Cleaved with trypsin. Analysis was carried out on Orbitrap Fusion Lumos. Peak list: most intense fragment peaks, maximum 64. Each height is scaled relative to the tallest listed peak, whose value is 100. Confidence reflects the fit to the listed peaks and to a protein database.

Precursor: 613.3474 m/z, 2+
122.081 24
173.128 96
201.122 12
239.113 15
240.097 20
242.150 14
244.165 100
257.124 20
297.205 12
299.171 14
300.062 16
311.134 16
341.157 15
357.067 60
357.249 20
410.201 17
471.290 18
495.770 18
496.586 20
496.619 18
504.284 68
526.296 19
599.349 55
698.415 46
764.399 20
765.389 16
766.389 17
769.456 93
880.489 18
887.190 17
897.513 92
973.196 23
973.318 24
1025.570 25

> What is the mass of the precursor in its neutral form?
It is 1224.680 Da, since (m/z − 1.00728) × 2 gives that value.

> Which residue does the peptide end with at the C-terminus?
Lysine [K].

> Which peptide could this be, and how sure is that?
SIQQAVQNIPK - 99%

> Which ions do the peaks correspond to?
244.165 = y2, 357.249 = y3, 471.290 = y4, 599.349 = y5, 698.415 = y6, 769.456 = y7, 897.513 = y8, 1025.570 = y9, 201.122 = b2, 880.489 = y8-NH3, 173.128 = a2, 242.150 = internal IQ, 257.124 = internal QQ, 299.171 = internal QAV

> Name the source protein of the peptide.
Uncharacterized protein (SS50377_13744, V6LN93), residues 920 to 930.

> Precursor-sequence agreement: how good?
Taking 613.3486 as the calculated m/z, the error equals -1.9 ppm.

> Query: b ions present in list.
b2.